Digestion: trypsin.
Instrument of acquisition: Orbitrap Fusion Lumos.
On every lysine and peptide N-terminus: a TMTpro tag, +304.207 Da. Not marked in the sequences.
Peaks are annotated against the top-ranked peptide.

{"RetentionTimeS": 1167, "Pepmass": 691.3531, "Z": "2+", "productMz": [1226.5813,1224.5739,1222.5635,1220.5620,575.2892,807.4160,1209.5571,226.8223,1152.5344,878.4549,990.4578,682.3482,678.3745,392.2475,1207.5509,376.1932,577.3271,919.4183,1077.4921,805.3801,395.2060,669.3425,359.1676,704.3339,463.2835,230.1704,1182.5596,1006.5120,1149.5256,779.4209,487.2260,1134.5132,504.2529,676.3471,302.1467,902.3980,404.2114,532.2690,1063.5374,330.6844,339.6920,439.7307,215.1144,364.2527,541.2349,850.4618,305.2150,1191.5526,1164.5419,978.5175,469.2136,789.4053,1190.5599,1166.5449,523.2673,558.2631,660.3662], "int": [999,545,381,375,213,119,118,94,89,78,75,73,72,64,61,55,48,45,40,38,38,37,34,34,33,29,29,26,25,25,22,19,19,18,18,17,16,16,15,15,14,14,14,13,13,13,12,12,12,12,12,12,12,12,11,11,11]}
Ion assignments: y4 (376.1932), y5 +Q (504.2529), y6 +A (575.2892), y7 +E (704.3339), y8 +T (805.3801), y9 +N (919.4183), y10 +A (990.4578), b1 +S (392.2475), b2 +A (463.2835), b3 +N (577.3271), b4 +T (678.3745), b5 +E (807.4160), b6 +A (878.4549), b7 +Q (1006.5120), b8 +G (1063.5374), y2-NH3 (215.1144), y3-NH3 (302.1467), y4-NH3 (359.1676), y5-NH3 (487.2260), y6-NH3 (558.2631), y9-NH3 (902.3980), b4-H2O (660.3662), b5-H2O (789.4053), b10-NH3 (1190.5599), a1 (364.2527), a5 (779.4209), a6 (850.4618), a7 (978.5175), parent-H2O++ (682.3482), cleaved tag (305.2150)
Proposed peptide: SANTEAQGSGR
Est. probability: 0.99
Chemical formula: C48[13C]7H93N17[15N]2O22
Calculated monoisotopic mass: 1380.6918 Da
Precursor error: -0.1 ppm
Share of listed intensity explained: 29%
Cleavages seen: 8 of 10
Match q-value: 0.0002
Observed mass: 1380.692 Da
Order not fixed by the main ion series: S9-R11